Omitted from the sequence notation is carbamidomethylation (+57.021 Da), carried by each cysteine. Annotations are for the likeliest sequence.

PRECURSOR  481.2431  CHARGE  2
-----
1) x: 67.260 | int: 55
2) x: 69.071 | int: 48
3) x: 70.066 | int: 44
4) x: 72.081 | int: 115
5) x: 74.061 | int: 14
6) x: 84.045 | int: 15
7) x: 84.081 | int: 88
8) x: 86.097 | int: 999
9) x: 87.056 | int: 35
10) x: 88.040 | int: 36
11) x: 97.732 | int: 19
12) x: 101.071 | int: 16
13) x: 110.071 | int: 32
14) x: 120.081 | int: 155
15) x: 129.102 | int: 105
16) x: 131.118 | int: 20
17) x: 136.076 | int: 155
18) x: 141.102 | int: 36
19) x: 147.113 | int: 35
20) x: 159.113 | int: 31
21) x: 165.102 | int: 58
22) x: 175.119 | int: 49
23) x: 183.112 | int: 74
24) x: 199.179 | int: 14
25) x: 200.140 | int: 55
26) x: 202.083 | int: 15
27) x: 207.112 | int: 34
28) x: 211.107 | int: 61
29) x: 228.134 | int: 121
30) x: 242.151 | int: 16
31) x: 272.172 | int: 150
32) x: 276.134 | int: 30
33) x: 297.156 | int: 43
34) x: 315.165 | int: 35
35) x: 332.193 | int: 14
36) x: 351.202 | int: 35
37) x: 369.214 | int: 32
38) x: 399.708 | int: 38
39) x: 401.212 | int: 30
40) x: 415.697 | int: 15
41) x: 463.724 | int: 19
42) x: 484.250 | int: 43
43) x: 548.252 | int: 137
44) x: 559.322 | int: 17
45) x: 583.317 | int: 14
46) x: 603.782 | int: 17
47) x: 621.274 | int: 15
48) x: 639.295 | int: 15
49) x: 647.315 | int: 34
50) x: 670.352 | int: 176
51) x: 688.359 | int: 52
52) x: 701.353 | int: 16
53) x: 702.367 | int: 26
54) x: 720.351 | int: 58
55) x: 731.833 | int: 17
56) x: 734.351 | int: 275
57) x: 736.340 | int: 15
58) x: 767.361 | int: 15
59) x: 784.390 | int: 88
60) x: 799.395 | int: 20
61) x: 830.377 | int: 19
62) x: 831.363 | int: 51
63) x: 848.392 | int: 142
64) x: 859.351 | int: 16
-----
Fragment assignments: [(175.119, "y1 +R"), (272.172, "y2 +P"), (401.212, "y3 +E"), (548.252, "y4 +M[+15.9949]"), (647.315, "y5 +V"), (734.351, "y6 +S"), (848.392, "y7 +N"), (228.134, "b2 +IN"), (315.165, "b3 +S"), (484.250, "y4-CH4SO"), (583.317, "y5-CH4SO"), (670.352, "y6-CH4SO"), (784.390, "y7-CH4SO"), (830.377, "y7-H2O"), (831.363, "y7-NH3"), (415.697, "y7-H2O²⁺"), (211.107, "b2-NH3"), (297.156, "b3-H2O"), (200.140, "a2"), (202.083, "internal NS"), (70.066, "P immonium"), (72.081, "V immonium"), (84.045, "E-H2O immonium"), (86.097, "L/I immonium"), (87.056, "N immonium")]
Interpretation: INSVM[+15.9949]EPR, probability 99%
Calculated mass: 960.4699 Da; Protein's organism: Homo sapiens; Precursor neutral mass: 960.472 Da; Residues whose order the peaks leave open: none

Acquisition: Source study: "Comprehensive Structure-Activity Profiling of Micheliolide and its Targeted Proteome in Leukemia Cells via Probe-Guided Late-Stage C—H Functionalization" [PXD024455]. The analysed material came from Homo sapiens. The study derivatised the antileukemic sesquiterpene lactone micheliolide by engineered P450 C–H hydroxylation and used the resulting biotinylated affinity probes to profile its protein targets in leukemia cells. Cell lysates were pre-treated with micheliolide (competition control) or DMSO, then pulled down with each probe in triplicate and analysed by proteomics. Recorded for this sample: strain: M9-ENL1; material: cell lysate; extract: neutravidin pull-down with biotinylated micheliolide probe. The digestion used trypsin. The spectra come from Q Exactive Plus, and fragmentation was by HCD.